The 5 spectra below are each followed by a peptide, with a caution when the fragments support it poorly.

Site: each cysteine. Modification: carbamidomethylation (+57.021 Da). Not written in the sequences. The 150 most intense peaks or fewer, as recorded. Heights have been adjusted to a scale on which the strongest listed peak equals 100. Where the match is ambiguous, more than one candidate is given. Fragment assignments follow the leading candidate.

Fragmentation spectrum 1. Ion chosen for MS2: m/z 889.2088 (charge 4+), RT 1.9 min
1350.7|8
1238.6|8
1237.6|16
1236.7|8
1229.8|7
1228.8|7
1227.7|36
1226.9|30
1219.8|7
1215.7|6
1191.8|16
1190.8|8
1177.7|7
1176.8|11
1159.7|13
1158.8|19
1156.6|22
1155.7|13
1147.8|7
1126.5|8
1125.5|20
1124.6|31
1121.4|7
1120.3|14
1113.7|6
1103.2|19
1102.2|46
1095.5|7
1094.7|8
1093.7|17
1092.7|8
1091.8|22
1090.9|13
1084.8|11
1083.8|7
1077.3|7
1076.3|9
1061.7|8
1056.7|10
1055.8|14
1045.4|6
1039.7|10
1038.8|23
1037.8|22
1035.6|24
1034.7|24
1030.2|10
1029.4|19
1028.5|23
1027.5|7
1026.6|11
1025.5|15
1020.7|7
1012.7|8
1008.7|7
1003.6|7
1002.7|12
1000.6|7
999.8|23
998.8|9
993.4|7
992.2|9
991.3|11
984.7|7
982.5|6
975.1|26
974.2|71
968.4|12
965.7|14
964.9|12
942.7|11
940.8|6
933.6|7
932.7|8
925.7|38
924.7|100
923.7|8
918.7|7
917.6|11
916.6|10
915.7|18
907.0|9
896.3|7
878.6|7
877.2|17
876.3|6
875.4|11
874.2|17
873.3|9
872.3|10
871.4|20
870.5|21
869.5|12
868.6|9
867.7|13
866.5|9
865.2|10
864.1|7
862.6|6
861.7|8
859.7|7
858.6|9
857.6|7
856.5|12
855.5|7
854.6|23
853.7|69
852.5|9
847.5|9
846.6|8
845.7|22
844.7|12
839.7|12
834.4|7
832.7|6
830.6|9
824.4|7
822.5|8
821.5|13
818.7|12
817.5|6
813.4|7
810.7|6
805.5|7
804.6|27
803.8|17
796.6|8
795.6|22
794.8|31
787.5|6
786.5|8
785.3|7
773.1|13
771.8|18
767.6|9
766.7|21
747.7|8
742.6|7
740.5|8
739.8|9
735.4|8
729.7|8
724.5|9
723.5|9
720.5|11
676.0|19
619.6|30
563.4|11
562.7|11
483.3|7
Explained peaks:
* 924.7 = y17++
* 974.2 = y18++
* 1102.2 = y20++
* 1158.8 = y21++
* 821.5 = b7+
* 968.4 = b8+
* 1025.5 = b9+
* 1124.6 = b10+
* 1237.6 = b11+
* 619.6 = b11++
* 1350.7 = b12+
* 676.0 = b12++
* 853.7 = b15++
* 1076.3 = b20++ or y29+++
* 822.5 = b7+ 13C
* 1026.6 = b9+ 13C
* 1125.5 = b10+ 13C
* 1238.6 = b11+ 13C
Likeliest peptide: VLDHQDIFGVLLQQVGTTGEIHDYTALISELK as its M+1 isotope
Certainty: uncertain, 45%
Alternative assignments: VLDHQDIFGVLLQQ[Deamidated]VGTTGEIHDYTALISELK [outside chance, 30%]; VLDHQDIFGVLLQ[Deamidated]QVGTTGEIHDYTALISELK [outside chance, 5%]; anything else [outside chance, 20%]

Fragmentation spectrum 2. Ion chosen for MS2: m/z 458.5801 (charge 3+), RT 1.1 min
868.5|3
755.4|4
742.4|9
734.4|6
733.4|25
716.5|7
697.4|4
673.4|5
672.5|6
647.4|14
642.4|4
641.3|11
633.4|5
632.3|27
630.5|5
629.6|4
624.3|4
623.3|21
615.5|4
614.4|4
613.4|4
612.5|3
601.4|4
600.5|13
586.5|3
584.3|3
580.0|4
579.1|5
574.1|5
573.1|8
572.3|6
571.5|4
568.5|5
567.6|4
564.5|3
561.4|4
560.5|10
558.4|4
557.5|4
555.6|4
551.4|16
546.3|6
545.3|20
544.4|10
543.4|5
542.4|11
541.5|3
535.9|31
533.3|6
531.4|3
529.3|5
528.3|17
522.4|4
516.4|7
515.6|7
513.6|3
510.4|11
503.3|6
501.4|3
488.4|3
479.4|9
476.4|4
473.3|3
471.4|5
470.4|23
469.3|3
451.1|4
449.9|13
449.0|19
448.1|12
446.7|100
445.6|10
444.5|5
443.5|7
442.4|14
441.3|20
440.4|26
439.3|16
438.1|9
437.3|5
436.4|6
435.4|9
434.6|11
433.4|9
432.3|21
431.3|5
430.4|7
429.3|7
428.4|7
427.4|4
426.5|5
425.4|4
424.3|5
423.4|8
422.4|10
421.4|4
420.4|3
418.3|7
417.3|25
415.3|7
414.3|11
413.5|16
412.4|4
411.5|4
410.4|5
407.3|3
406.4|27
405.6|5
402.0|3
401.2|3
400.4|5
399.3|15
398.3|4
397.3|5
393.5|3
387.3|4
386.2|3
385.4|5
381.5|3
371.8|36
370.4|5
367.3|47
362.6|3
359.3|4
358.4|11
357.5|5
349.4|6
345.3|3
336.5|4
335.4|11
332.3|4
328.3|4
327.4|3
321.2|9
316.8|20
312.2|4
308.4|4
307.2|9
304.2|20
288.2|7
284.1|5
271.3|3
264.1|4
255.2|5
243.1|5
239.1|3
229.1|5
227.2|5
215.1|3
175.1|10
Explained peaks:
* 175.1 = y1+
* 304.2 = y2+
* 417.3 = y3+
* 545.3 = y4+
* 632.3 = y5+
* 316.8 = y5++
* 733.4 = y6+
* 367.3 = y6++
* 560.5 = y10++
* 255.2 = b2+
* 528.3 = b5+
* 641.3 = b6+
* 321.2 = b6++
* 742.4 = b7+
* 371.8 = b7++
* 479.4 = b9++
* 535.9 = b10++
* 600.5 = b11++
* 399.3 = y3-H2O+
* 406.4 = b8-H2O++
* 470.4 = b9-H2O++
* 400.4 = y3-H2O+ 13C
* 418.3 = y3+ 13C
* 529.3 = b5+ 13C
* 546.3 = y4+ 13C
* 633.4 = y5+ 13C
* 642.4 = b6+ 13C
* 734.4 = y6+ 13C
Likeliest peptide: [Acetyl]-LVADSITSQLER
Certainty: favoured, 80%
Alternative assignments: anything else [outside chance, 20%]

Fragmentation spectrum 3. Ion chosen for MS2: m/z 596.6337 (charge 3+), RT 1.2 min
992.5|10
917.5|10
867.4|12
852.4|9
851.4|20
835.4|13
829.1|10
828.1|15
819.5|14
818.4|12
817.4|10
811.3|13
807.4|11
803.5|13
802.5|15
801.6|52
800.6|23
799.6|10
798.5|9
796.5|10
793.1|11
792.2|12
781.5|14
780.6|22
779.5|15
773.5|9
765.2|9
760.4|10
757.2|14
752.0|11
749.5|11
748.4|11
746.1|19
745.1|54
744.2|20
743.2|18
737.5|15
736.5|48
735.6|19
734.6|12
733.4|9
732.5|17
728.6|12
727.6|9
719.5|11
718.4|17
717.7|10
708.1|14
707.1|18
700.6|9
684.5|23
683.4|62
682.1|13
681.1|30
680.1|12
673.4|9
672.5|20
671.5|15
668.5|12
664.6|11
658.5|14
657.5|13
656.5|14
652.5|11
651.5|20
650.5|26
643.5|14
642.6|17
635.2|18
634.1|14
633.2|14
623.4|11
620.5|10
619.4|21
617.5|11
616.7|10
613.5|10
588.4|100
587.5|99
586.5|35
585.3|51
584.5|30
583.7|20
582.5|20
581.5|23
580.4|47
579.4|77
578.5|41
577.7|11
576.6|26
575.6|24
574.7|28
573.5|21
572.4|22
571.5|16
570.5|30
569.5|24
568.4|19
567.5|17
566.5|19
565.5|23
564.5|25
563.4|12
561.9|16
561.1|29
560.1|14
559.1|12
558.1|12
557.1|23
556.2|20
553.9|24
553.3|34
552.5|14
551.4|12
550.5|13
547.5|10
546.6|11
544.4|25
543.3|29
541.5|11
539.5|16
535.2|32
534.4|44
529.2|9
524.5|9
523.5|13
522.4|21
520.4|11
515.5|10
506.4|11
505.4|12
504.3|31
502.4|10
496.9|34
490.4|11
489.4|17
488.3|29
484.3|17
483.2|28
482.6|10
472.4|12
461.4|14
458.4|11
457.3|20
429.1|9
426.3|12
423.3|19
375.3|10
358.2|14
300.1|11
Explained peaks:
* 423.3 = y3+
* 520.4 = y4+
* 796.5 = y6+
* 867.4 = y7+
* 681.1 = y11++
* 745.1 = y12++
* 801.6 = y13++
* 300.1 = b3+
* 461.4 = b8++
* 992.5 = b9+
* 496.9 = b9++
* 553.3 = b10++
* 683.4 = y5+ or b12++
Likeliest peptide: DALQQHVEALYPM[Dioxidation]LK
Certainty: uncertain, 45%
Alternative assignments: anything else [uncertain, 55%]

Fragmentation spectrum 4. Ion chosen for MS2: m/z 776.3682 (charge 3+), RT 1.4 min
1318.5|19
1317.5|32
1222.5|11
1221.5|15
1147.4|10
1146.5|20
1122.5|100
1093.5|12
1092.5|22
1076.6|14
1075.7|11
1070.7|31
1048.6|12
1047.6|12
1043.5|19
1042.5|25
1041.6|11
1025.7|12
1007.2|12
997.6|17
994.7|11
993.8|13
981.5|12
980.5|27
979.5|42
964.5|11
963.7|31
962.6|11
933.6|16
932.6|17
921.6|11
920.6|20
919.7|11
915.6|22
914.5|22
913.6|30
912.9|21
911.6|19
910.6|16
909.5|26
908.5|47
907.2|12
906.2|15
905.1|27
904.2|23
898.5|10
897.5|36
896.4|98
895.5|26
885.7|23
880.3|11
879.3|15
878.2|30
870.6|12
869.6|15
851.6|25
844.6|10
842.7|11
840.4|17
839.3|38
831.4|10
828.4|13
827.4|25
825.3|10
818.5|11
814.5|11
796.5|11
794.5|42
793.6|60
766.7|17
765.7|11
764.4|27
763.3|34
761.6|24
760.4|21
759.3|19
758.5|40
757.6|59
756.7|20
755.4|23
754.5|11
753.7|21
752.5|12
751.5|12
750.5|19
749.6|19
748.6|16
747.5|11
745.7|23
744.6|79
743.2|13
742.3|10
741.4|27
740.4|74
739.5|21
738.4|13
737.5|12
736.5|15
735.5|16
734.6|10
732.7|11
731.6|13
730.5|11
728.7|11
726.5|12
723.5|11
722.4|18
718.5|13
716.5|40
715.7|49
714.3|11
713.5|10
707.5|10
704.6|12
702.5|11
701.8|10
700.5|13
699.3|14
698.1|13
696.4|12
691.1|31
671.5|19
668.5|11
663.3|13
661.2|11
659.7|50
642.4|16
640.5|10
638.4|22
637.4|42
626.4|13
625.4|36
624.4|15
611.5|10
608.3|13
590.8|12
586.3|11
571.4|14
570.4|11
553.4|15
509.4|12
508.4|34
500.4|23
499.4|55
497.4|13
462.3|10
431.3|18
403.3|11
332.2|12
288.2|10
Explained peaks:
* 462.3 = y4+
* 740.4 = y6+
* 839.3 = y7+
* 896.4 = y8+
* 590.8 = y12++
* 640.5 = y13++
* 698.1 = y14++
* 497.4 = b5+
* 932.6 = b8+
* 1047.6 = b9+
* 1146.5 = b10+
* 1317.5 = b13+
* 659.7 = b13++
* 715.7 = b14++
* 744.6 = b15++
* 997.6 = b19++
* 1076.6 = b21++
* 625.4 = y5+ or b6+
* 851.6 = y16++ or b17++
* 741.4 = y6+ 13C
* 840.4 = y7+ 13C
* 897.5 = y8+ 13C
* 1147.4 = b10+ 13C
* 1318.5 = b13+ 13C
Likeliest peptide: LGVNIQCFDVGGGLGVDYEGTR as its M+1 isotope
Certainty: uncertain, 50%
Alternative assignments: LGVNIQ[Deamidated]CFDVGGGLGVDYEGTR [outside chance, 10%]; LGVN[Deamidated]IQCFDVGGGLGVDYEGTR [outside chance, 5%]; anything else [outside chance, 35%]

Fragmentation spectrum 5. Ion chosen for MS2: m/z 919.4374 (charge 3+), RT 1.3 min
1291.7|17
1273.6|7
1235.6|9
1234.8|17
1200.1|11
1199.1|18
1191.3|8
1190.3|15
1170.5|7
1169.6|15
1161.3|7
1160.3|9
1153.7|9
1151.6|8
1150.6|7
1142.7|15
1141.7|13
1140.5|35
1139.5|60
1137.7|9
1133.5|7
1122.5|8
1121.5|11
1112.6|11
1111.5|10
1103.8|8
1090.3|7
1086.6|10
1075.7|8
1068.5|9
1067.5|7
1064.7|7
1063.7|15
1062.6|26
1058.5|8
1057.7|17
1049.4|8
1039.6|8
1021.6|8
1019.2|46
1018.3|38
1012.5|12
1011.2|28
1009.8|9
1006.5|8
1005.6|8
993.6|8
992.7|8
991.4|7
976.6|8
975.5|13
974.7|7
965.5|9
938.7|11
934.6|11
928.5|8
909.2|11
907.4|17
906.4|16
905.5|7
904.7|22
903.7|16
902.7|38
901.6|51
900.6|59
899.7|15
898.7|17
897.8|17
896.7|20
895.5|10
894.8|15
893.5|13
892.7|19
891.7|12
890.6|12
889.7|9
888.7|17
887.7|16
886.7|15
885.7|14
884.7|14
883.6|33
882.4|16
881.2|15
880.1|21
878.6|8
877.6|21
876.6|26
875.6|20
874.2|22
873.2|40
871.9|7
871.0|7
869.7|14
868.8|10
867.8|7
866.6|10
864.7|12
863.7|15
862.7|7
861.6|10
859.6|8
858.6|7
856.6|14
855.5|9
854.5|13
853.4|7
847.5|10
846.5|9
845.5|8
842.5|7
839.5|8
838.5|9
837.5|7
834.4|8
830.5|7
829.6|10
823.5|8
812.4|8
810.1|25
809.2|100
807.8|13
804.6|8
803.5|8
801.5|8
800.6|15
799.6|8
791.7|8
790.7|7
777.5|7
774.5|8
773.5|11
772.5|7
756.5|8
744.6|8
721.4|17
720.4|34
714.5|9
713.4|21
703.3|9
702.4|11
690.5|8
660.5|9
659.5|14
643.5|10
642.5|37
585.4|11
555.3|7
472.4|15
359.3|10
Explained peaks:
* 359.3 = y3+
* 472.4 = y4+
* 585.4 = y5+
* 642.5 = y6+
* 713.4 = y7+
* 1005.6 = y9+
* 1062.6 = y10+
* 809.2 = y16++
* 873.2 = y17++
* 1019.2 = y19++
* 1068.5 = y20++
* 720.4 = b7+
* 1139.5 = b10+
* 1086.6 = b21++
* 1291.7 = b25++
* 858.6 = y8-H2O+
* 1121.5 = b10-H2O+
* 876.6 = y8+ or b17++
* 643.5 = y6+ 13C
* 714.5 = y7+ 13C
* 721.4 = b7+ 13C
* 1063.7 = y10+ 13C
* 1140.5 = b10+ 13C
Likeliest peptide: LTGYDAVCMQPNSGAQ[Deamidated]GEYAGLLAIR
Certainty: uncertain, 40%
Alternative assignments: LTGYDAVCMQPNSGAQGEYAGLLAIR as its M+1 isotope [outside chance, 35%]; LTGYDAVCMQPN[Deamidated]SGAQGEYAGLLAIR [outside chance, 15%]

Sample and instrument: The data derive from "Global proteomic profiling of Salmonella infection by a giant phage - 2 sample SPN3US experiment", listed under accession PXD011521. Protein digestion was performed with trypsin. The data come from LTQ Orbitrap Velos. Fragment masses are of low resolution, good to about 0.5 m/z.